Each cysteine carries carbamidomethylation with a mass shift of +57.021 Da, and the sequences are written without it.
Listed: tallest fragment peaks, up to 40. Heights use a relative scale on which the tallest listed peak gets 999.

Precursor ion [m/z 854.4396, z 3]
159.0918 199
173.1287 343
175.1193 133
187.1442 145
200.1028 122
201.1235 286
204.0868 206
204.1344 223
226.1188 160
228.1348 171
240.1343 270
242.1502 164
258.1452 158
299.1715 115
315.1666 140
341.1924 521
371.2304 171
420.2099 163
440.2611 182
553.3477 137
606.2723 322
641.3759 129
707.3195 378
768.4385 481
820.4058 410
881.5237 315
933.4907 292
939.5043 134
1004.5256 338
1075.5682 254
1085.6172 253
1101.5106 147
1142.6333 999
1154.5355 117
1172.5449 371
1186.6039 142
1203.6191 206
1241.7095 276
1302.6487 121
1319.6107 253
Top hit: SINPDEAVAYGAAVQAAILTGEGSEK
Match probability: 0.90
Mods: none
Calculated mass: 2560.2657 Da
Error: +12.2 ppm
Explained intensity: 39%
Ion assignments:
173.13,a2+
200.10,internal GAA
201.12,b2+
242.15,internal AVA
258.15,y2-H2O+
299.17,internal AVQ
315.17,b3+
420.21,y4+
606.27,y6+
707.32,y7+
820.41,y8+
933.49,y9+
1004.53,y10+
1075.57,y11+
1186.60,y12-NH3+
1203.62,y12+

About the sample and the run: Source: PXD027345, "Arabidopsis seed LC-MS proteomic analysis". Organism(s): Arabidopsis thaliana. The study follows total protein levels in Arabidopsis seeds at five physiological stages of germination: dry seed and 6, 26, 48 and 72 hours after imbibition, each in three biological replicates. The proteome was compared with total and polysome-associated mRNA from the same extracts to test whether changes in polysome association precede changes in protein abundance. Protein cleavage by trypsin. Note that the data were acquired on Q Exactive HF with HCD fragmentation.